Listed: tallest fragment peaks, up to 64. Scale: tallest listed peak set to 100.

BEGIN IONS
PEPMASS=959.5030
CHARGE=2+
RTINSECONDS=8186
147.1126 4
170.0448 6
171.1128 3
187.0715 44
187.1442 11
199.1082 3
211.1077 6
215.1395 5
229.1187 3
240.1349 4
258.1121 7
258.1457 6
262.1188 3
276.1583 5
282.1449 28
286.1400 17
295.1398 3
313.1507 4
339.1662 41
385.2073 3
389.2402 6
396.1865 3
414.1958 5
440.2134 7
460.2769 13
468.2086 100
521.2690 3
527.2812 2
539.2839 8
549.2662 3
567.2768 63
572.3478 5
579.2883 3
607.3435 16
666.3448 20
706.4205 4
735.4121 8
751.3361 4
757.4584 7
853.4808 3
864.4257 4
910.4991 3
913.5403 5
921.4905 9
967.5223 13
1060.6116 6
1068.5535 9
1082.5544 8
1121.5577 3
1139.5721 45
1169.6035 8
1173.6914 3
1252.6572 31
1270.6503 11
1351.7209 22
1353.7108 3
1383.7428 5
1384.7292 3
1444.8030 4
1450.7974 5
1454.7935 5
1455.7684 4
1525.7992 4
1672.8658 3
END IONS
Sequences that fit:
#1 LN[Ammonia-loss]AGEVVIGDGGFVFALEK 0.70
Measured neutral mass: 1916.991 Da
Peak assignments: 147.1126: y1, 171.1128: IG internal, 187.0715: GE internal, 211.1077: b2, 229.1187: EV internal, 258.1457: y2-H2O, 262.1188: GGF internal, 276.1583: y2, 282.1449: b3, 286.1400: GEV internal, 339.1662: b4, 385.2073: GEVV internal, 389.2402: y3, 440.2134: a5, 460.2769: y4, 468.2086: b5, 539.2839: a6, 549.2662: b6-H2O, 567.2768: b6, 607.3435: y5, 666.3448: b7, 853.4808: y7, 910.4991: y8, 967.5223: y9, 1082.5544: y10, 1121.5577: y11-H2O, 1139.5721: y11, 1252.6572: y12, 1351.7209: y13, 1450.7974: y14

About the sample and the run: The sample was taken from Rattus norvegicus. Sample conditions: strain: Sprague-Dawley; material: liver; treatment: disulfiram; dose: 100 mg/kg body weight; medium: standard diet; time: 12 weeks. Digestion protease: trypsin. Note that the data were acquired on Q Exactive with HCD fragmentation.